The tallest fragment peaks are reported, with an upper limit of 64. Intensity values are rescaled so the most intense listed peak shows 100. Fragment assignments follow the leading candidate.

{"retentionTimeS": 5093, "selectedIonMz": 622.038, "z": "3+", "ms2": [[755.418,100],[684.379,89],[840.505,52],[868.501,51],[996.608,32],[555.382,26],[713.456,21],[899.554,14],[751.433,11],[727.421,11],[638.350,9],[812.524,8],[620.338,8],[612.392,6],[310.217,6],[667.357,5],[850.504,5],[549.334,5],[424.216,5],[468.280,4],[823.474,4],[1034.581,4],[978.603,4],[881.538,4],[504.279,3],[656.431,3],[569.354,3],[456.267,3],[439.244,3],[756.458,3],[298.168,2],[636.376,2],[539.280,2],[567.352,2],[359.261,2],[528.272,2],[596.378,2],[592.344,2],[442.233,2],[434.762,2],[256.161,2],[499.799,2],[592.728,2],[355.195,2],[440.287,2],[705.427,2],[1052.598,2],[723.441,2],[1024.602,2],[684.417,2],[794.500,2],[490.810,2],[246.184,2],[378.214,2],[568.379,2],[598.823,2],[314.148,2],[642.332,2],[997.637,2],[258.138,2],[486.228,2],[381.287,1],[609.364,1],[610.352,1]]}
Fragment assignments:
246.184: y2
355.195: internal-VGTP
359.261: y3
378.214: b6^2+
434.762: b7^2+
439.244: b3-17
456.267: b3
539.280: internal-PSVGTP
555.382: y5
569.354: b4
656.431: y6
667.357: b5-17
684.379: b5
713.456: y7
727.421: a6
755.418: b6
794.500: y8-18
812.524: y8
840.505: a7
850.504: b7-18
868.501: b7
881.538: y9-18
899.554: y9
978.603: y10-18
996.608: y10
1034.581: b9-18
1052.598: b9
Best match: RWLLDALPSVGTPVIVK (0.50); else RWILDALPSVGTPVIVK (0.50)
The sequence fits with Ile and with Leu.

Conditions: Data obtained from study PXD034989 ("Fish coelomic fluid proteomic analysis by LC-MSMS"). Digestion of the proteins employed trypsin. Recorded on timsTOF Pro.